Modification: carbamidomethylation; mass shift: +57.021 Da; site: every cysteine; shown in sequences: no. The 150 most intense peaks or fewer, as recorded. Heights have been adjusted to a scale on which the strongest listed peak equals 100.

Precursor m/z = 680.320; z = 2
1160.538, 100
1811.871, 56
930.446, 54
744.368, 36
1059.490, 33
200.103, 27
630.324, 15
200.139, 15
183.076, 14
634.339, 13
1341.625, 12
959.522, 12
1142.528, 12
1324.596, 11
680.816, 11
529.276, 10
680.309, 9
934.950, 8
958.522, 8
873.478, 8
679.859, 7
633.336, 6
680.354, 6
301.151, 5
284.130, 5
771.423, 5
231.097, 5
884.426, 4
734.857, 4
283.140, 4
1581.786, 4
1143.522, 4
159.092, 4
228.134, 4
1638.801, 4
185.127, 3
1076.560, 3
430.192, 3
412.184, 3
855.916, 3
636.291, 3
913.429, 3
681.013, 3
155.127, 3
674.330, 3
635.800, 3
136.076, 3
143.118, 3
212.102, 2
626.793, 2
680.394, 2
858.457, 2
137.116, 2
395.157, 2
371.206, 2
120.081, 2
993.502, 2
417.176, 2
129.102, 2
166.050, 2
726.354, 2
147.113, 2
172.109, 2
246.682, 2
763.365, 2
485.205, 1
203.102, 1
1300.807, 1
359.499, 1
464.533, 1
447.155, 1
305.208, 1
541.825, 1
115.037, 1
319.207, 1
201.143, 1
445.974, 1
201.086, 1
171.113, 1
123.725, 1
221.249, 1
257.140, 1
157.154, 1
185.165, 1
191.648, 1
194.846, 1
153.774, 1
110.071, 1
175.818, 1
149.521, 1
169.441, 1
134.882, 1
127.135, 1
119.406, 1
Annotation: 159.092: imm(W); 172.109: a2; 183.076: b2-NH3; 185.127: y1; 200.103: b2; 203.102: TE-CO internal; 231.097: TE internal; 283.140: b3-H2O; 301.151: b3; 371.206: y2; 412.184: b4-H2O; 417.176: TEW internal; 430.192: b4; 529.276: y4; 630.324: y5; 635.800: y10-H2O 2+; 636.291: y10-NH3 2+; 726.354: y6-H2O; 744.368: y6; 930.446: y7; 1059.490: y8; 1142.528: y9-H2O; 1143.522: y9-H2O iso1; 1160.538: y9
Best hit: AQTEWNTGTWR(+10.01)
Confidence in the match: 99%
Molecular formula: C53[13C]6H84N14[15N]4O19 | Calculated monoisotopic mass: 1358.6243 Da | Explained intensity: 54% | Bond coverage: 8 of 10 | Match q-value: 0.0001 | Source protein: Secretory carrier-associated membrane protein 4 (SCAMP4, Q969E2) | Protein positions: 186-196 | Protein's organism: Homo sapiens | Observed mass: 1358.625 Da | Order not fixed by the main ion series: A1-Q2, G8-T9

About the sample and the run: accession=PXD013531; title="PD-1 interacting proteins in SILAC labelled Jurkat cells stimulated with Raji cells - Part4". The material is from Homo sapiens. Recorded for this sample: strain: Jurkat T cells with heavy-labelled Raji B cells; material: PD-1-OST affinity-purified complexes from cell lysate; extract: Strep-Tactin affinity purification. Cleavage enzyme: trypsin. Note that the instrument was Orbitrap Fusion Lumos. Fragments with a clear isotope pattern were recalculated as singly charged ions.